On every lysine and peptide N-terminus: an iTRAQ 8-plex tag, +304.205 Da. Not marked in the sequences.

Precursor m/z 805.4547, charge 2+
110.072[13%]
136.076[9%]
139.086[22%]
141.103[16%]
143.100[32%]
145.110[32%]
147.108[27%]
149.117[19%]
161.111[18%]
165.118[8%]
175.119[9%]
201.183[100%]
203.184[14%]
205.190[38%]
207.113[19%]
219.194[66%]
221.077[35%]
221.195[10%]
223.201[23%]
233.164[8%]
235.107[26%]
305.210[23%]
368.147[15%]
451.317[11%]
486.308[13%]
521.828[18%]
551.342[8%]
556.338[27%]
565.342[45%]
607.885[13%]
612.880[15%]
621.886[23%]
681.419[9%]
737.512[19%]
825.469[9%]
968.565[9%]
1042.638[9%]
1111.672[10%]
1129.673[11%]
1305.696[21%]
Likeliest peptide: KSFASLFSD
Probability correct: 99%
Modifications: only the fixed ones | Formula: C60[13C]14H116N16[15N]2O21 | Calculated monoisotopic mass: 1608.8973 Da | Precursor error: -1.5 ppm | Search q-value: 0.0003 | Protein: Synapsin-1 (A0A3Q1EXW1) | Position in protein: 801-809 | Protein's organism: Acanthochromis polyacanthus | Stretches of unproven order: S2-A4, S8-D9
Identified fragments:
110.072[13%] unassigned
136.076[9%] unassigned
139.086[22%] unassigned
141.103[16%] unassigned
143.100[32%] unassigned
145.110[32%] unassigned
147.108[27%] unassigned
149.117[19%] unassigned
161.111[18%] unassigned
165.118[8%] unassigned
175.119[9%] unassigned
201.183[100%] unassigned
203.184[14%] unassigned
205.190[38%] unassigned
207.113[19%] unassigned
219.194[66%] unassigned
221.077[35%] y2
221.195[10%] unassigned
223.201[23%] unassigned
233.164[8%] unassigned
235.107[26%] unassigned
305.210[23%] intact tag
368.147[15%] y3
451.317[11%] unassigned
486.308[13%] unassigned
521.828[18%] b4++
551.342[8%] unassigned
556.338[27%] b5-H2O++
565.342[45%] b5++
607.885[13%] unassigned
612.880[15%] b6-H2O++
621.886[23%] b6++
681.419[9%] unassigned
737.512[19%] b1
825.469[9%] unassigned
968.565[9%] unassigned
1042.638[9%] b4
1111.672[10%] b5-H2O
1129.673[11%] b5
1305.696[21%] unassigned

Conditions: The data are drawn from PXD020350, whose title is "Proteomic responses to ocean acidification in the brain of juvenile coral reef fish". The sample analysed here came from Acanthochromis polyacanthus. The sample: material: whole brain; time: juvenile, 5 weeks old; extract: protein, tryptic peptides, SCX fractionated; mixed channels: control and elevated CO2 (short-term, long-term, inter-generational) for sensitive and tolerant parental phenotypes. The digesting enzyme was trypsin. Measured on Q Exactive HF.